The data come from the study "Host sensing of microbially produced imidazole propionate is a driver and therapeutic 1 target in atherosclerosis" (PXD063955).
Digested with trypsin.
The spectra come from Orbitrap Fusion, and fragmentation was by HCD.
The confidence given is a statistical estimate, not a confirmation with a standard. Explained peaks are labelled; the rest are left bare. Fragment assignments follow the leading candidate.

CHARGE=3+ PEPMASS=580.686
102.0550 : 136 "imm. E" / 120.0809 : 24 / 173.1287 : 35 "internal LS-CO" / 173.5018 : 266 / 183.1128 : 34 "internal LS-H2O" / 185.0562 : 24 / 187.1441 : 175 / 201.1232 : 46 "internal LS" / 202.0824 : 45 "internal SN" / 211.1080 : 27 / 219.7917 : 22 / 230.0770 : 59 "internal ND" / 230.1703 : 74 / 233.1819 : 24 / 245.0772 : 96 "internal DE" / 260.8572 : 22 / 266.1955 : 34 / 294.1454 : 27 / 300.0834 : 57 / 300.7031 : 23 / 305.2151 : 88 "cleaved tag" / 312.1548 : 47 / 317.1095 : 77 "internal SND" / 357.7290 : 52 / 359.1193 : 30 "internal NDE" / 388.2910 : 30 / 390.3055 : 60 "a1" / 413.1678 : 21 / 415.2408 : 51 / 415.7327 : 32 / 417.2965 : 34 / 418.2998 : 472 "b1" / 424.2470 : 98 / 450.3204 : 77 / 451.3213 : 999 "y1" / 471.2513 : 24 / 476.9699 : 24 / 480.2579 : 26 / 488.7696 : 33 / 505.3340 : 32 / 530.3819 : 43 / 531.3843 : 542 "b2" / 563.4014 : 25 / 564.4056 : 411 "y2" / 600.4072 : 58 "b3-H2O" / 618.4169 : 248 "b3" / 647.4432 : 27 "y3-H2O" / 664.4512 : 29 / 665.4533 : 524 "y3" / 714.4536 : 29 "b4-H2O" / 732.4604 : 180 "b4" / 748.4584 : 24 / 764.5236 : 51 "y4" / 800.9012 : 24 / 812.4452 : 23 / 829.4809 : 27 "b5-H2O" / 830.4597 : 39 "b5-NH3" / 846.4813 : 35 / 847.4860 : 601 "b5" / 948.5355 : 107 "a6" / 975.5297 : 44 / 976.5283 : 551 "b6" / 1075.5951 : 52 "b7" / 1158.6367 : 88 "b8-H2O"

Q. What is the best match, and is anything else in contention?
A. [+304.2071]-LLSNDEVTIK[+304.2071]
Certainty: 0.99

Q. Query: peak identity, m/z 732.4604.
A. That peak, m/z 732.4604, is b4: the first 4 residues (LLSN), charge 1+.

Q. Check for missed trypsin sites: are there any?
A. No site was missed.

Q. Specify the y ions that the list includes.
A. y1, y2, y3 and y4.

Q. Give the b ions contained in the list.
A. b1, b2, b3, b4, b5, b6 and b7.